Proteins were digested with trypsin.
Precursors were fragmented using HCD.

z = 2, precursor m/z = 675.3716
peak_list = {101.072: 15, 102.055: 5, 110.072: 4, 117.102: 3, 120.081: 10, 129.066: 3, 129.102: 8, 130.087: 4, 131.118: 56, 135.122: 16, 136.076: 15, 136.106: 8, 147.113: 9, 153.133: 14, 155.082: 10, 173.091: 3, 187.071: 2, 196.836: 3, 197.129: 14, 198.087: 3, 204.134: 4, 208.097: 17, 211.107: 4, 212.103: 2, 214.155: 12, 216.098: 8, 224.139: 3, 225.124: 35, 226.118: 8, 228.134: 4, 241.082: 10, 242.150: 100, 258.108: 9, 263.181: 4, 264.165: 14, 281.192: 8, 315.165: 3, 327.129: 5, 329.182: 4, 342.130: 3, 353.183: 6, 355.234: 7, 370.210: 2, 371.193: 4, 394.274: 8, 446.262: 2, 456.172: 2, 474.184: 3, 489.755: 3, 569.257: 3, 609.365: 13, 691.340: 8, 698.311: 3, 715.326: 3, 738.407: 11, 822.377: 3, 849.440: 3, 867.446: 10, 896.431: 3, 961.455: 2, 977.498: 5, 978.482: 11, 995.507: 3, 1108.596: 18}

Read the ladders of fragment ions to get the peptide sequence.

Precursor at m/z 675.3716 and 2+, hence neutral mass 1348.729 Da.

The y ions, taken from the C-terminus, build up from water plus a proton (19.018):
y1 153.133: +134.115 = K(+6.02)
y2 281.192: +128.059 = Q
y3 394.274: +113.082 = L/I
y5 609.365: +215.091 = a mass that would fit N + T, or Q + S
y6 738.407: +129.042 = E
y7 867.446: +129.039 = E
y8 995.507: +128.061 = Q
y9 1108.596: +113.089 = L/I
The gap from the last y ion to the whole peptide (MH+) is 241.14, which corresponds to a mass that would fit L/I + Q

b ladder (N-terminus first), start = proton (1.007):
b2 242.150: +241.143 = a mass that would fit L/I + Q
b3 355.234: +113.084 = L/I

Combined: [241.143 Da]LQEE[215.091 Da]LQK[+6.0201]. These steps give only the mass of each gap. Leu and Ile weigh the same, so both are written L.

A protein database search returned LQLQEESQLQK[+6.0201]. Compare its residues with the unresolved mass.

- LQ: calculated 241.143, observed 241.143
- SQ: calculated 215.091, observed 215.091
Total: 1348.729 Da calculated, 1348.729 Da from the precursor.

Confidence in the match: 99%
Assignments: 101.072 -> immonium Q | 102.055 -> immonium E | 135.122 -> y1-H2O | 136.106 -> y1-NH3 | 153.133 -> y1 | 198.087 -> internal SQ-H2O | 214.155 -> a2 | 216.098 -> internal SQ | 224.139 -> b2-H2O | 225.124 -> b2-NH3 | 242.150 -> b2 | 258.108 -> internal QE | 263.181 -> y2-H2O | 264.165 -> y2-NH3 | 281.192 -> y2 | 329.182 -> internal SQL | 353.183 -> internal LQE-H2O | 355.234 -> b3 | 370.210 -> internal QLQ | 371.193 -> internal LQE | 394.274 -> y3 | 474.184 -> internal QEES | 609.365 -> y5 | 738.407 -> y6 | 849.440 -> y7-H2O | 867.446 -> y7 | 977.498 -> y8-H2O | 978.482 -> y8-NH3 | 995.507 -> y8 | 1108.596 -> y9